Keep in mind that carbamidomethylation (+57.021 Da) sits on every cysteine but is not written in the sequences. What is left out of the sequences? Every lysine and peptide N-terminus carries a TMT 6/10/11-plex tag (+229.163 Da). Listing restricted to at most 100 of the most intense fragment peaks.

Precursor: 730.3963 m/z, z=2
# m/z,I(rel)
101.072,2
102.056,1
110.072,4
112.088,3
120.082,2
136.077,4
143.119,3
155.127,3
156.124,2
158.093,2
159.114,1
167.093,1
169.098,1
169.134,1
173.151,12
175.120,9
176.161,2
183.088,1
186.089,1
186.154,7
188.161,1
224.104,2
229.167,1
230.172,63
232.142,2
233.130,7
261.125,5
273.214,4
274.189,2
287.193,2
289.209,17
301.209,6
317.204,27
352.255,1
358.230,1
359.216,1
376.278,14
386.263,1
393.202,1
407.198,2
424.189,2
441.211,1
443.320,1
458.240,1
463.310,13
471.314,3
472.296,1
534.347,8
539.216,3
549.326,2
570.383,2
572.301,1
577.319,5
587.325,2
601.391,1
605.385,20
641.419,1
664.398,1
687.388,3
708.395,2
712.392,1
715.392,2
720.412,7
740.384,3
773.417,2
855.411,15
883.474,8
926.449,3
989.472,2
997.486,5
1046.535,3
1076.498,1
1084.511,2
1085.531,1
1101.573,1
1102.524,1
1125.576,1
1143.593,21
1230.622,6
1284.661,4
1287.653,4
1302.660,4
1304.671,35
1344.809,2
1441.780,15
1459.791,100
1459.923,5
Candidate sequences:
* SPYYDAASK | 99%
Modified residues: only the fixed ones
Chemical formula: C61[13C]8H104N12[15N]2O20
Calculated monoisotopic mass: 1458.7760 Da
Neutral mass: 1458.778 Da
Order not fixed by the main ion series: none
Peak labels:
imm(Y): 136.077
whole tag: 230.172
a1: 289.209
b1: 317.204
y1: 376.278
a2: 386.263
int PYY: 424.189
y2: 463.310
y3: 534.347
int PYYD: 539.216
a3: 549.326
y8 2+: 572.301
b3: 577.319
y4: 605.385
a4: 712.392
y5: 720.412
b4: 740.384
b5: 855.411
y6: 883.474
b6: 926.449
b7: 997.486
y7: 1046.535
b8: 1084.511
y8-H2O: 1125.576
y8: 1143.593
precursor: 1459.791

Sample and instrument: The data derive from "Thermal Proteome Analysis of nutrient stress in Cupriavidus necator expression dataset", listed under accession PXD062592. Species: Cupriavidus necator H16. Sample conditions: strain: H16; material: cells. Digestion: trypsin. MS used: Q Exactive. Peaks come from MaxQuant's processed lists, in which most multiply charged fragments are given as 1+.